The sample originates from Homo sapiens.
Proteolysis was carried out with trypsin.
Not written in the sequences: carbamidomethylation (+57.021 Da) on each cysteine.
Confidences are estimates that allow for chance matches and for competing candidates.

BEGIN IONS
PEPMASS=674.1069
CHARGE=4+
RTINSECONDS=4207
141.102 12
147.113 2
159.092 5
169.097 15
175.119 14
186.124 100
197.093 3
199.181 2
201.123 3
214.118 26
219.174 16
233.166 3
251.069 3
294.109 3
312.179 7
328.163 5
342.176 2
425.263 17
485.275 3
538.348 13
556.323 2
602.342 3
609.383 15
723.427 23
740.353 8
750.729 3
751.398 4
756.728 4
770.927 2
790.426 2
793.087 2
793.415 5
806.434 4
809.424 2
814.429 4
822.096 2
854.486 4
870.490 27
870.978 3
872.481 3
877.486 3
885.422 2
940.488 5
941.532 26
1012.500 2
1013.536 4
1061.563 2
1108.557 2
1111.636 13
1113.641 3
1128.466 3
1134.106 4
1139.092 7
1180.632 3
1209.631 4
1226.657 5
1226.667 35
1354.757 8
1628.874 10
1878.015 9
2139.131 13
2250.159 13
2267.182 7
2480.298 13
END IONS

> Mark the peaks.
y1 (175.12), y2 (312.18), y3 (425.26), y4 (538.35), y5 (609.38), y6 (723.43), y7 (870.49), y8 (941.53), y10 (1111.64), y10++ (556.32), y11 (1226.67), y12 (1354.76), y13++ (770.93), y15++ (870.98), y16 (1878.02), y18 (2139.13), y19 (2267.18), y19++ (1134.11), y21 (2480.30), b2 (214.12), b3 (328.16), y11-NH3 (1209.63), y18-NH3++ (1061.56), y19-NH3 (2250.16), b2-NH3 (197.09), a2 (186.12), int(IS) (201.12), int(NVQ) (342.18), imm. W (159.09)

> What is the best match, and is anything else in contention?
NVNVQNFHISWKDGLAFNALIHR - 99%

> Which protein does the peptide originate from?
Alpha-actinin-4 (ACTN4, O43707), residues 182 to 204.

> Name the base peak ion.
At m/z 186.124 the ion is a2, which denotes the first 2 residues (NV), charge 1+, minus CO.